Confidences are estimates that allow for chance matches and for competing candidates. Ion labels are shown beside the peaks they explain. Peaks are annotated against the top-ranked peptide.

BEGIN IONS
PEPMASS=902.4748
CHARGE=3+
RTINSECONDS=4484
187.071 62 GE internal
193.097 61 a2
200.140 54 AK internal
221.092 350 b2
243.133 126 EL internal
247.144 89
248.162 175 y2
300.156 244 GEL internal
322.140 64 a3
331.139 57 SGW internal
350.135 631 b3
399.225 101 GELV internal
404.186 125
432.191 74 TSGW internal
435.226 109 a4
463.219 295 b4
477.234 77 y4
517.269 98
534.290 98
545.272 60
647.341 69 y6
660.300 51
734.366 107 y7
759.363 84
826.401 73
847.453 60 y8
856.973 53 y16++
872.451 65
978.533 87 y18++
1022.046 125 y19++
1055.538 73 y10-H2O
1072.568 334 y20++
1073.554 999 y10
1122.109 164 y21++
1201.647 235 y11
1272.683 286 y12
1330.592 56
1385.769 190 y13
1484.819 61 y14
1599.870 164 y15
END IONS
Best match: YGELVTSGWIDVLAKPEISGLNDTK (confident, 99%)
Molecular formula: C122H193N29O40
Intensity explained: 87%
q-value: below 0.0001
Protein's organism: Drosophila melanogaster
Observed mass: 2704.403 Da

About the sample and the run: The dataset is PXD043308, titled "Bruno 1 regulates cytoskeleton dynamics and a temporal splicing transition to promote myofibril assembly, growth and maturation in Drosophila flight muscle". The biological material was derived from Drosophila melanogaster. Proteolysis: trypsin. Which instrument and fragmentation? Q Exactive HF and HCD.